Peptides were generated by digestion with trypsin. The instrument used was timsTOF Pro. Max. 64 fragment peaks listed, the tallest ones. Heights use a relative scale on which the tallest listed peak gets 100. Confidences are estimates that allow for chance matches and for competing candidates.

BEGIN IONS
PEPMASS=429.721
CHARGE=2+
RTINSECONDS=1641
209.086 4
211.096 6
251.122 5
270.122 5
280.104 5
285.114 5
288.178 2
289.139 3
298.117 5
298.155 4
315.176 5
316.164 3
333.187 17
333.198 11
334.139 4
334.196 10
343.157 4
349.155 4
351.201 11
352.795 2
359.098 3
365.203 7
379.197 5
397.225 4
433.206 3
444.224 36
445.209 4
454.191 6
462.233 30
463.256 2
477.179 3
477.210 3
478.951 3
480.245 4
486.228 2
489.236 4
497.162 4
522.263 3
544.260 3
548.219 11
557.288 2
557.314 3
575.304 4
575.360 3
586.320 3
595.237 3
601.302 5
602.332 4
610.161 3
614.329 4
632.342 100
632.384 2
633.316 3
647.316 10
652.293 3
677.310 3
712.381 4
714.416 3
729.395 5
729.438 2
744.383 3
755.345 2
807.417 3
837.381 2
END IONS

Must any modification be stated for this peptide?
No, none to report.

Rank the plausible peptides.
- EPGLEWK 0.85
- anything else 0.15

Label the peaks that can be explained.
316.16 (y2-NH3) | 333.19 (y2) | 365.20 (y6²⁺) | 379.20 (b4-H2O) | 444.22 (y3-H2O) | 445.21 (y3-NH3) | 462.23 (y3) | 557.31 (y4-H2O) | 614.33 (y5-H2O) | 632.34 (y5) | 729.40 (y6)

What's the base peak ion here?
The ion y5 accounts for m/z 632.342: the last 5 residues (GLEWK), charge 1+.

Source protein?
Dihydroorotase (CCNA_00392, A0A0H3C5S1), residues 67 to 73.

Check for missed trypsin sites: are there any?
It has none.

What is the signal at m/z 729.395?
The peak at m/z 729.395 comes from y6, that is, the last 6 residues (PGLEWK), charge 1+.